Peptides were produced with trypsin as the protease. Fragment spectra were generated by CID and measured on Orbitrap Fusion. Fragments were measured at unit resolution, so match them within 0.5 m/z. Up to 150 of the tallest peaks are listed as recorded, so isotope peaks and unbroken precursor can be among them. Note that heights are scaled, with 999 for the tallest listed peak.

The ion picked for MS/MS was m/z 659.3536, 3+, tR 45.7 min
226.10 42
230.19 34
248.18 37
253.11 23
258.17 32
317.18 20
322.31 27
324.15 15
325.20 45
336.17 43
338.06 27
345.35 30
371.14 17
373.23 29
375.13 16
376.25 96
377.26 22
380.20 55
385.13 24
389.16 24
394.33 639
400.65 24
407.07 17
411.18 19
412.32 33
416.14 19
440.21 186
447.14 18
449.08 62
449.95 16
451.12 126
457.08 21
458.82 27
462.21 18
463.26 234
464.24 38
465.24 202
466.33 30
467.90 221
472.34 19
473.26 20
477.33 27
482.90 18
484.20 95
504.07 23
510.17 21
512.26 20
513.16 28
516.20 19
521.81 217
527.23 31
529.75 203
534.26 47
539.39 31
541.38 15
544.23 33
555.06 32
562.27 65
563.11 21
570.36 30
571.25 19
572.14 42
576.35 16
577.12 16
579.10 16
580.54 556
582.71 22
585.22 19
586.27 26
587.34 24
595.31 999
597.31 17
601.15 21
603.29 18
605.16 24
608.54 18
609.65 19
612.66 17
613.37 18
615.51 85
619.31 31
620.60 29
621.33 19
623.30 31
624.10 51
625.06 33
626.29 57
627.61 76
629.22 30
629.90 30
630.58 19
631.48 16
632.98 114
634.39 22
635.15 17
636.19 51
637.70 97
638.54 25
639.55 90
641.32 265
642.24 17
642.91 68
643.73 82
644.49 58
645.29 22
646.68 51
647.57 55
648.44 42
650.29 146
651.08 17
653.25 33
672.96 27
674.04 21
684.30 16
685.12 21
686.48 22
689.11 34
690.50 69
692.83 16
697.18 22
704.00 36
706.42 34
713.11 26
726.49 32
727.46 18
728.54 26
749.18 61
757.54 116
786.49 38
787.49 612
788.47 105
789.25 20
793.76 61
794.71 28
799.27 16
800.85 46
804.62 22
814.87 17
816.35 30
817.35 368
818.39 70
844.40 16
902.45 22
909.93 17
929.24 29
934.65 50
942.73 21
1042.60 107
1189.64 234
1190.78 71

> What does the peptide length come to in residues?
A total of 13 residues.

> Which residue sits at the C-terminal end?
K = lysine.

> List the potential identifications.
1. (+229.16)-ENSEQPQFPGK(+42.01)SK(+229.16) 99%

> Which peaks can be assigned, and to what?
376.25 → y1
463.26 → y2
690.50 → y4
787.49 → y5
394.33 → y5 2+
467.90 → y6 2+
580.54 → y8 2+
473.26 → b2
817.35 → b5
1042.60 → b7
521.81 → b7 2+
1189.64 → b8
595.31 → b8 2+
643.73 → b9 2+
757.54 → b11 2+
377.26 → y1 isotope
464.24 → y2 isotope
788.47 → y5 isotope
818.39 → b5 isotope
1190.78 → b8 isotope